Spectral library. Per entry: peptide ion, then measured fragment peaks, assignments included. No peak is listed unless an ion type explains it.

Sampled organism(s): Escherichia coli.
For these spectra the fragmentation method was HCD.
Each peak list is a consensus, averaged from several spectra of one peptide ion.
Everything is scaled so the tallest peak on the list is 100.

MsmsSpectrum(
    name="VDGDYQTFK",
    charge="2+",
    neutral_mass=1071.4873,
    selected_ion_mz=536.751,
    mz_array=[973.426,955.418,858.399,840.389,801.377,686.350,523.287,506.262,505.277,395.229,294.181,292.129,288.083,215.103,187.108],
    intensity_array=[100,16,81,4,7,37,10,6,5,30,14,8,6,35,44],
    ion=["y8","y8-H2O","y7","y7-H2O","y6","y5","y4","y4-NH3","y4-H2O","y3","y2","int YQ","int DGD","b2","a2"]
)
Certainty: secure